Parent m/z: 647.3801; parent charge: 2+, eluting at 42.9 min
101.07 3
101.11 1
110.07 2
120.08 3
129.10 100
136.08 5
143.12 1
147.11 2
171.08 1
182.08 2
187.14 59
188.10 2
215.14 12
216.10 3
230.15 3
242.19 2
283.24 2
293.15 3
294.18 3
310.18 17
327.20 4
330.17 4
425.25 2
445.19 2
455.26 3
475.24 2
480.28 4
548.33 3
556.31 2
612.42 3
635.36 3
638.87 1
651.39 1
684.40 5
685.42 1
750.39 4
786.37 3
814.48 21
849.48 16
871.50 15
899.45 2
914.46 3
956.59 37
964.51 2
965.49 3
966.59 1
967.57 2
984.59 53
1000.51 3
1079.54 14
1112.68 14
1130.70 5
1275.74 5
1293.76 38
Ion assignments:
182.08 y1+ +Y
310.18 y2+ +K
480.28 y4+ +GL
230.15 b2+ +KT
612.42 b5+ +RII
814.48 b7+ +SD
871.50 b8+ +G
984.59 b9+ +L
1112.68 b10+ +K
293.15 y2-NH3+
966.59 b9-H2O+
967.57 b9-NH3+
548.33 b10-NH3++
101.11 a1+
956.59 a9+
638.87 precursor-NH3++
1293.76 precursor+
136.08 immonium Y
Proposed peptide: KTRIISDGLKY (very strong, 99%)
Mods: none; Error: +0.3 ppm; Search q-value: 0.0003; Taxon: Homo sapiens; Precursor neutral mass: 1292.746 Da

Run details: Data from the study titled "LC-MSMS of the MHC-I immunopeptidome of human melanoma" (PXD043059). organism=Homo sapiens. Recorded for this sample: extract: MHC class I immunoprecipitated peptides. The samples were not digested with a protease. Analysis was carried out on orbitrap.